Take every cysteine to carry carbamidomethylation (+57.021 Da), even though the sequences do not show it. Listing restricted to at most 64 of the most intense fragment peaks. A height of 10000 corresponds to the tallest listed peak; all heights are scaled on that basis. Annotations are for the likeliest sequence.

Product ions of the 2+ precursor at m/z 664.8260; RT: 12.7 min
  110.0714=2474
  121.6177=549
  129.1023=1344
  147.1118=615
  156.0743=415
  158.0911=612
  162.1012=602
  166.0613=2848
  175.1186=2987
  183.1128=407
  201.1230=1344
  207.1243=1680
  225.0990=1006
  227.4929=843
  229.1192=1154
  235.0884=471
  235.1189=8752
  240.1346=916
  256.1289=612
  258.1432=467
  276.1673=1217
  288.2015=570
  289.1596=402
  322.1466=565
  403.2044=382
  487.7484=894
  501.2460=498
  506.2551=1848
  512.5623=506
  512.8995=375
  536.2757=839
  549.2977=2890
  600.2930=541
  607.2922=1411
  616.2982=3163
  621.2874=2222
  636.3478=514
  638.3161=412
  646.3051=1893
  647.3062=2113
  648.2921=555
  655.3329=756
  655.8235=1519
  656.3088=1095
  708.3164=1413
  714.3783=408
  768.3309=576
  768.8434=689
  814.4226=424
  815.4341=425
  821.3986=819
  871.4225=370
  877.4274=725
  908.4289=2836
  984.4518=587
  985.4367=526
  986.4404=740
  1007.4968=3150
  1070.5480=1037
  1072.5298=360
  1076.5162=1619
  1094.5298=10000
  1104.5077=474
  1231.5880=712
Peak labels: 110.0714 imm(H), 158.0911 y(1)-NH3, 175.1186 y(1), 183.1128 internal SL-H2O, 201.1230 internal SL, 207.1243 a(2), 225.0990 internal HS, 235.1189 b(2), 276.1673 y(2), 322.1466 b(3), 403.2044 b(4)-H2O, 506.2551 y(4), 607.2922 y(11)-H2O++, 616.2982 y(11)++, 621.2874 y(5), 655.8235 prec-H2O++, 656.3088 prec-NH3++, 708.3164 y(6), 821.3986 y(7), 908.4289 y(8), 1007.4968 y(9), 1076.5162 y(10)-H2O, 1094.5298 y(10), 1231.5880 y(11)
Top candidate: PHSVSLSDTETR
Reliability: very strong
Modified residues: none; Calculated mass: 1327.6368 Da; Precursor mass error: +0.5 ppm; Share of listed intensity explained: 63%; Cleavages seen: 10 of 11; Measured neutral mass: 1327.637 Da; Stretches of unproven order: T9-E10

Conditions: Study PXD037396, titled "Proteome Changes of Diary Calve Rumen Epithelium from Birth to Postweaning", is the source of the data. This sample is of Bos taurus origin. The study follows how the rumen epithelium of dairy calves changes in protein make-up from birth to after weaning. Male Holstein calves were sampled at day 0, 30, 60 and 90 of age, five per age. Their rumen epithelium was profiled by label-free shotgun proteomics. Experimental condition: strain: Holstein; material: rumen epithelium. Proteins were proteolysed with trypsin. The mass spectrometer used was Q Exactive HF, with HCD as the fragmentation method.